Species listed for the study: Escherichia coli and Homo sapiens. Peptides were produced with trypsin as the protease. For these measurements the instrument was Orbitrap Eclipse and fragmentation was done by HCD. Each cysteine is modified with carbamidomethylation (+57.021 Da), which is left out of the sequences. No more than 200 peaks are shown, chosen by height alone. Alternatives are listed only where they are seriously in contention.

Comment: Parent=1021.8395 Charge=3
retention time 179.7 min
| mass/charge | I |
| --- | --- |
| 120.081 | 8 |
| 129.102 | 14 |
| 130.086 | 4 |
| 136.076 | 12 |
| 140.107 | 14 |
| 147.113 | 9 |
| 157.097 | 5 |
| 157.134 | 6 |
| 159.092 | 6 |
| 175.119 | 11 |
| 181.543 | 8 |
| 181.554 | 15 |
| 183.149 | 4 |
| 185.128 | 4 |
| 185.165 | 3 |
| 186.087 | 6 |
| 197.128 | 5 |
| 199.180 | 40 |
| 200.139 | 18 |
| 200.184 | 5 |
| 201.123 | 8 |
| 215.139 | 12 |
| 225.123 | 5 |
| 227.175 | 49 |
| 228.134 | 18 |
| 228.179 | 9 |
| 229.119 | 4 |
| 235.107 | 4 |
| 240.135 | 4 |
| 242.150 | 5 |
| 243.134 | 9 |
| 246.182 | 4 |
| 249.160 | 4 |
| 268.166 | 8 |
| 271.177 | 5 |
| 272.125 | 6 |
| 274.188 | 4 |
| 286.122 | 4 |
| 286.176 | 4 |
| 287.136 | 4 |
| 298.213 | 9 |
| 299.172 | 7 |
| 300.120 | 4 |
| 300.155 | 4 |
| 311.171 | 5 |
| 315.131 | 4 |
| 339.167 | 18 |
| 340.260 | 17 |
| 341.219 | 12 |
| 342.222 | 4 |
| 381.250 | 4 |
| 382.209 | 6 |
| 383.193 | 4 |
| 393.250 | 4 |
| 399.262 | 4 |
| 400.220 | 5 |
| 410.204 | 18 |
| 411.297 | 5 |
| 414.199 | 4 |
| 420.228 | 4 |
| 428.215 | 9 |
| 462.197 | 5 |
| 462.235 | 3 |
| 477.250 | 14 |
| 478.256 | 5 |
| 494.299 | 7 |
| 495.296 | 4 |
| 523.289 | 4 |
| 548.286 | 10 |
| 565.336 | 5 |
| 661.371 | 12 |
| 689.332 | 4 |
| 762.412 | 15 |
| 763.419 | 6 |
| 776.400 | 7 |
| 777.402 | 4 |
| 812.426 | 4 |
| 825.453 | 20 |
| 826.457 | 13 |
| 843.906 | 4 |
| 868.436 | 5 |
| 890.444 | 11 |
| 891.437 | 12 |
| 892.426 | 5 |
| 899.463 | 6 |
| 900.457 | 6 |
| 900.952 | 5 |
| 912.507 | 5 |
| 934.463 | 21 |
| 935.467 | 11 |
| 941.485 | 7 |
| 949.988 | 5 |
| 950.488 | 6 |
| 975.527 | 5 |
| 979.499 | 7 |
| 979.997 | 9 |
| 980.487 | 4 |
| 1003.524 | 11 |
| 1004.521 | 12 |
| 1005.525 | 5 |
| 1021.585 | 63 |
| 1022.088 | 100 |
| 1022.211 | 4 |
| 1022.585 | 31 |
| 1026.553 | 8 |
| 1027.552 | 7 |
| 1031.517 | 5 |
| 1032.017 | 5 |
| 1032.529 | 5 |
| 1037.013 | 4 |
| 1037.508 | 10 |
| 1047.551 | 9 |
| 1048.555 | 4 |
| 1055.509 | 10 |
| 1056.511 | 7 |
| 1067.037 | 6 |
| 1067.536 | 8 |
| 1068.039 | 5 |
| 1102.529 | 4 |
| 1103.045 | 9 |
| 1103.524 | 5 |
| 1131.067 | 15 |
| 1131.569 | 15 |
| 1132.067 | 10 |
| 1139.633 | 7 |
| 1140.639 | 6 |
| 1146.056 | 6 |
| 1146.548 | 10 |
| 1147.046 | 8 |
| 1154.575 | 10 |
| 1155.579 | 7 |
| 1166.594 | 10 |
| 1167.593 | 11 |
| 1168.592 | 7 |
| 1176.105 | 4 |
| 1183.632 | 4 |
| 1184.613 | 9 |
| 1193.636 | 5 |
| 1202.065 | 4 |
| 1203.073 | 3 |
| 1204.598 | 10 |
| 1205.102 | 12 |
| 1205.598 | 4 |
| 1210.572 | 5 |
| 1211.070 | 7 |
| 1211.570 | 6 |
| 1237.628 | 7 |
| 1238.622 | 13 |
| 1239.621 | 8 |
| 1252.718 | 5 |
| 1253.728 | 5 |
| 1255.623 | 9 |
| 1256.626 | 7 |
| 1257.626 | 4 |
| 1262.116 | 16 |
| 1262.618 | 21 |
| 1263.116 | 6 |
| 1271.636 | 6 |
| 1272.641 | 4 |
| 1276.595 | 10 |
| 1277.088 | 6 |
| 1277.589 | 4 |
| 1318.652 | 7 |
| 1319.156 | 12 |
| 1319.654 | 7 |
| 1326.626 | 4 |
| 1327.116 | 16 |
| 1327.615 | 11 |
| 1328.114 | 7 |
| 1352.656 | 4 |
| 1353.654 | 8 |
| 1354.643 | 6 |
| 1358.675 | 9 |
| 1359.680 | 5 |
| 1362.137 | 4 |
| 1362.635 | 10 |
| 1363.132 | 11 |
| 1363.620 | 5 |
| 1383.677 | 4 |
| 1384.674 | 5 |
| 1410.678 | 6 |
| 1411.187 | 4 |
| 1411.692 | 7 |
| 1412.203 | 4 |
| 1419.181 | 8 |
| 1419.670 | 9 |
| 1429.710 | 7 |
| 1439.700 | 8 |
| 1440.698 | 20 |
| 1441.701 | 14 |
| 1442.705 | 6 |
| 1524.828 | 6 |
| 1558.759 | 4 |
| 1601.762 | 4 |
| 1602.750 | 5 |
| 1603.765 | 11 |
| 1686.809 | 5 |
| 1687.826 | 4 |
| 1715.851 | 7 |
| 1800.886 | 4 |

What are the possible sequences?
ELGGAIDFGAAYVLEQASSHIGN[Deamidated]STQATVR (probable, 95%)

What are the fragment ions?
1262.618 y24++ isotope, 934.463 y9, 339.167 b4-H2O, 228.134 int. LGG, 410.204 b5-H2O, 1262.116 y24++, 1131.569 y22++ isotope, 762.412 y7, 1131.067 y22++, 891.437 y17-H2O++, 215.139 a2, 136.076 imm Y, 1319.156 y25++ isotope, 1205.102 y23++ isotope, 1167.593 y11-NH3, 935.467 y9 isotope, 175.119 y1, 1166.594 y11-H2O, 1132.067 y22++ 2nd isotope, 1204.598 y23++, 1047.551 y10, 1184.613 y11, 243.134 b2, 1358.675 y13, 428.215 b5, 120.081 imm F, 1067.536 y20++ isotope, 1319.654 y25++ 2nd isotope, 1429.710 y14, 941.485 y18-NH3++, 1318.652 y25++, 299.172 int. LGGA, 1168.592 y11-NH3 isotope, 1263.116 y24++ 2nd isotope, 900.457 y17++, 763.419 y7 isotope, 186.087 int. GGA, 950.488 y18++ isotope, 1271.636 y12, 1067.037 y20++, 1032.017 y19++ isotope, 1359.680 y13 isotope, 225.123 b2-H2O, 1031.517 y19++, 900.952 y17++ isotope, 949.988 y18++, 1686.809 y16, 1068.039 y20++ 2nd isotope, 242.150 int. GAI, 400.220 a5, 1687.826 y16 isotope, 287.136 int. QAS, 843.906 y16++, 1205.598 y23++ 2nd isotope, 1048.555 y10 isotope, 1272.641 y12 isotope, 274.188 y2, 300.155 b3, 523.289 b6-H2O

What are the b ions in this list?
b2, b3 and b5.

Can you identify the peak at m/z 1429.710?
The ion y14 accounts for m/z 1429.710: the last 14 residues (ASSHIGNSTQATVR), charge 1+.